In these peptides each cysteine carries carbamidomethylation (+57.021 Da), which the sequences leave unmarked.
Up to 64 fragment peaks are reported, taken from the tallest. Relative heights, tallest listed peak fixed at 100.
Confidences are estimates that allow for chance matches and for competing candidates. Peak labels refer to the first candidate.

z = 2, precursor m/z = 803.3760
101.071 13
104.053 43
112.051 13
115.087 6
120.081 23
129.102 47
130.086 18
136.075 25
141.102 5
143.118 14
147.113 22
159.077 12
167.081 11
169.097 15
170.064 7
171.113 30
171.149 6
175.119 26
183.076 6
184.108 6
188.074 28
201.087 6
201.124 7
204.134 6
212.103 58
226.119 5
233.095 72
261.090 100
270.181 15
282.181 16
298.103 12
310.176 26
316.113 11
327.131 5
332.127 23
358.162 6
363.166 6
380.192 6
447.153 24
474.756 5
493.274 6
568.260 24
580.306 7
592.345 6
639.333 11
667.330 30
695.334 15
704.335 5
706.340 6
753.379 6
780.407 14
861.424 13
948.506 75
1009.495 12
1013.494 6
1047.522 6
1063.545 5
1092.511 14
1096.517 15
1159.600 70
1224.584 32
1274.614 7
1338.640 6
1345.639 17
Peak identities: [(147.11, "y1+ +K"), (310.18, "y2+ +Y"), (568.26, "y4+ +EE"), (667.33, "y5+ +V"), (780.41, "y6+ +L"), (948.51, "y8+ +PA"), (474.76, "y8++"), (1159.60, "y10+ +PN"), (580.31, "y10++"), (1274.61, "y11+ +D"), (261.09, "b2+ +ME"), (332.13, "b3+ +A"), (447.15, "b4+ +D"), (129.10, "y1-H2O+"), (130.09, "y1-NH3+"), (233.10, "a2+"), (141.10, "int(PA-CO)"), (169.10, "int(PA)"), (183.08, "int(EA-H2O)"), (184.11, "int(PN-CO)"), (201.09, "int(EA)"), (212.10, "int(PN)"), (282.18, "int(PAL)"), (298.10, "int(EAD-H2O)"), (316.11, "int(EAD)"), (327.13, "int(DPN)"), (358.16, "int(VEE)"), (380.19, "int(PNPA)"), (493.27, "int(PNPAL)"), (592.35, "int(PNPALV)"), (639.33, "int(PALVEE)"), (104.05, "immonium M"), (136.08, "immonium Y")]
Best match: MEADPNPALVEEYK
Confidence in the match: confident, 99%
Matched intensity: 68%
From protein: Thioredoxin domain-containing protein (D9Q98_004341, A0A9D4YXF0)
Position in protein: 117-130
Neutral mass: 1604.737 Da
Order taken from the database: M1-E2, P5-N6, P7-A8

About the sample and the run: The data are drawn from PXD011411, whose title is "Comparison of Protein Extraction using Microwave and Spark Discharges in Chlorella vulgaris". Source organism: Chlorella vulgaris. Proteins were subjected to digestion with trypsin. Peptides were fragmented with HCD and the spectra were recorded on Q Exactive.